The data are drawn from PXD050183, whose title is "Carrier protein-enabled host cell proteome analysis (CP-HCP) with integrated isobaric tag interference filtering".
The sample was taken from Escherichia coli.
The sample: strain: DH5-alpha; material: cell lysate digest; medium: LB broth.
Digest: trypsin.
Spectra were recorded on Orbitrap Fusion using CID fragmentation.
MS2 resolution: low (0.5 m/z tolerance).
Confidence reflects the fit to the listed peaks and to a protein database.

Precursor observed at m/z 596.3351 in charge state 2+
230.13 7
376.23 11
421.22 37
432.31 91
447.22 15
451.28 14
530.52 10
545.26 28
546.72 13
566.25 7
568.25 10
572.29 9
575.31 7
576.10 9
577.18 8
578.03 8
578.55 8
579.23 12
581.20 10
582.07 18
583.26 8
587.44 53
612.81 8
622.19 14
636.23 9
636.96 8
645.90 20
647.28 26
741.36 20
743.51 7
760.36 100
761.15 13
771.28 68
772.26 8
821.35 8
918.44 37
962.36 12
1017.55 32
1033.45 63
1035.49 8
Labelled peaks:
- y3 +FVR, 421.22
- y5 +PE, 647.28
- y6 +I, 760.36
- b2 +[TMT6plex]-SD, 432.31
- b3 +I, 545.26
- b5 +PE, 771.28
- b6 +F, 918.44
- b7 +V, 1017.55
- prec-18^2, 587.44
- b5 M+1, 772.26
Assignment: [TMT6plex]-SDIPEFVR
Reliability: 98%
Runners-up: n/a
Mods: a TMT 6/10/11-plex tag on the N-terminus; Monoisotopic mass: 1190.6498 Da; Precursor error: +4.9 ppm; Intensity explained: 56%; Cleavages seen: 5 of 7; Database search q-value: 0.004; Protein match: Aspartate ammonia-lyase (aspA, Q8XDS0); Residues: 42-49; Protein's organism: Escherichia coli; Termini: one end was not made by the enzyme; Order not fixed by the main ion series: S1-D2, P4-E5